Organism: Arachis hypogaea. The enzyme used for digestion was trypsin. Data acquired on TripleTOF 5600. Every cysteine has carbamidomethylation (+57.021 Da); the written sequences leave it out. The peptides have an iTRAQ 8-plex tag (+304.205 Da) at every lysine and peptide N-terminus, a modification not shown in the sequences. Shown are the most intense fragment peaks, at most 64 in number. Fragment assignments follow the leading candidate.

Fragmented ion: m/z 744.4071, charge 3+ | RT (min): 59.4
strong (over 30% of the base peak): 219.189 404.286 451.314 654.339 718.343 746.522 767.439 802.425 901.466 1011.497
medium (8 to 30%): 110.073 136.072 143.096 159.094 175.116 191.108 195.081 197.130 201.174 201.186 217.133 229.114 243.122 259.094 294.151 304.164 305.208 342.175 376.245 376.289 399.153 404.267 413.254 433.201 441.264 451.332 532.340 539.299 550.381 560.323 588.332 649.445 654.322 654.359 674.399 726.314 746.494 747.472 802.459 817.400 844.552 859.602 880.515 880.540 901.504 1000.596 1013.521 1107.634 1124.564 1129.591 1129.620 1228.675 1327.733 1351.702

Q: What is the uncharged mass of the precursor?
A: It comes to 2230.199 Da, via (m/z − 1.00728) × 3.

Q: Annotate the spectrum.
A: y1+ +R = 175.116, y2+ +E = 304.164, y3+ +E = 433.201, y6+ +LGD = 718.343, y7+ +V = 817.400, y9+ +GH = 1011.497, y10+ +I = 1124.564, y12+ +VQ = 1351.702, b1+ +A = 376.245, b3+ +YD = 654.339, b4+ +I = 767.439, b5+ +L = 880.515, b7+ +VQ = 1107.634, imm H = 110.073

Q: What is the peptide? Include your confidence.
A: AYDILVQIGHVLGDEER
P(correct): 0.99
Other candidates: none close

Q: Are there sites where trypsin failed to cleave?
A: There are none.